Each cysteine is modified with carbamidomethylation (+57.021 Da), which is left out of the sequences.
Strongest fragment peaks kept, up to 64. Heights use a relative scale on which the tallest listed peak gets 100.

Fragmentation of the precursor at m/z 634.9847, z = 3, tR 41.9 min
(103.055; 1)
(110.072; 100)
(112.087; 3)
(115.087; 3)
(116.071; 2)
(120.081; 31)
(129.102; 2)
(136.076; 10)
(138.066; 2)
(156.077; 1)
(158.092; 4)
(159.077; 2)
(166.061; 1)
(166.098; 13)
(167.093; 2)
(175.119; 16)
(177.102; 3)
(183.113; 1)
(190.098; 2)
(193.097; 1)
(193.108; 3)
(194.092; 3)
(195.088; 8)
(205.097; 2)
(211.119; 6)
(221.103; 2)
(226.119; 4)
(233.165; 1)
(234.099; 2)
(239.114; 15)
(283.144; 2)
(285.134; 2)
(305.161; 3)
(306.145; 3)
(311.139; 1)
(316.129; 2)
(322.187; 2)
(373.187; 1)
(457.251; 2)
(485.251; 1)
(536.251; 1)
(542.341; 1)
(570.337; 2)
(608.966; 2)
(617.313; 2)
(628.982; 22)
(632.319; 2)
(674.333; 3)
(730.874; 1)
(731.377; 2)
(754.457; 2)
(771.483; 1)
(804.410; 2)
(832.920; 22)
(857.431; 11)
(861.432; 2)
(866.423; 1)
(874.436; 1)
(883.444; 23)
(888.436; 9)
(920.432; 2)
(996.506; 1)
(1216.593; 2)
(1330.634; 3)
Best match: HTGFLNGYRPQFYFR (confident)
PTMs: none | Error: -0.1 ppm | Backbone bonds with an ion: 11 of 14 | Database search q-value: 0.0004
Assignments: 175.119 -> y1, 322.187 -> y2, 485.251 -> y3, 632.319 -> y4, 857.431 -> y6, 617.313 -> y9(2+), 674.333 -> y10(2+), 730.874 -> y11(2+), 804.410 -> y12(2+), 832.920 -> y13(2+), 883.444 -> y14(2+), 239.114 -> b2, 158.092 -> y1-17, 305.161 -> y2-17, 996.506 -> y7-17, 1216.593 -> y9-17, 1330.634 -> y10-17, 874.436 -> y14-18(2+), 221.103 -> b2-18, 211.119 -> a2, 628.982 -> p-18(3+), 159.077 -> TG internal, 177.102 -> GF-28 internal, 205.097 -> GF internal, 226.119 -> PQ internal, 283.144 -> FY-28 internal, 306.145 -> TGF internal, 311.139 -> FY internal, 373.187 -> PQF internal, 536.251 -> PQFY internal, 110.072 -> imm(H), 112.087 -> imm(R-17), 120.081 -> imm(F), 136.076 -> imm(Y), 731.377 -> y11(2+) iso1

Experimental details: Proteins were subjected to digestion with trypsin. Instrument | Q Exactive.